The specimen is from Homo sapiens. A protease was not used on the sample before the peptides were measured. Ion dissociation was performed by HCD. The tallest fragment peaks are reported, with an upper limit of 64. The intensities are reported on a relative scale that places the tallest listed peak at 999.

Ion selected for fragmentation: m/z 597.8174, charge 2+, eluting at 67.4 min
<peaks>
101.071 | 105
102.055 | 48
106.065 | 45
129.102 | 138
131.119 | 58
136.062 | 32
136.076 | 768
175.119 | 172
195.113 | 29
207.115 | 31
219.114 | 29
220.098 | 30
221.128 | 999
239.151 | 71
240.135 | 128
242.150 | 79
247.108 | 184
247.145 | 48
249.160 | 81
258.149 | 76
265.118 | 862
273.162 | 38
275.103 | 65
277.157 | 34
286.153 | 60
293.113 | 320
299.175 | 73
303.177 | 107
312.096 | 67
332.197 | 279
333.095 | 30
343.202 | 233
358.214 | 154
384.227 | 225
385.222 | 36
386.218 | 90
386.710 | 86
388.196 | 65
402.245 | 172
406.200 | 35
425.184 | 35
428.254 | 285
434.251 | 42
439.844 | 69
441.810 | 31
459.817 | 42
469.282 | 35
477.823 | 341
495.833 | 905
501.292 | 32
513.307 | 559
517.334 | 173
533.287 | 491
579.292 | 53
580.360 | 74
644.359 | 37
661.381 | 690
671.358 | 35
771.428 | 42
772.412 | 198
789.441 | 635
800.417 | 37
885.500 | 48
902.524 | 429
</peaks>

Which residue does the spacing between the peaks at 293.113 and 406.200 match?
The step is 113.087; leucine or isoleucine (L/I) has residue mass 113.084 and matches it.

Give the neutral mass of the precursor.
Multiplying (m/z − 1.00728) by 2 gives a neutral mass of 1193.620 Da.

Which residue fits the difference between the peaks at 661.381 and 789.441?
For a gap of 128.060, the match is glutamine (Q), with residue mass 128.059.

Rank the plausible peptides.
* EYLQKMVQR (firm, 99%)

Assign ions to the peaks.
immonium Q 101.071, a1 102.055, immonium Y 136.076, y1 175.119, internal LQ 242.150, internal YL-CO 249.160, a2 265.118, b2-H2O 275.103, internal YL 277.157, y2-NH3 286.153, b2 293.113, y2 303.177, y3-NH3 385.222, y6-NH3++ 386.710, b6-H2O++ 388.196, y3 402.245, b3 406.200, y4 533.287, y5-NH3 644.359, y5 661.381, y6-NH3 772.412, y6 789.441, y7-NH3 885.500, y7 902.524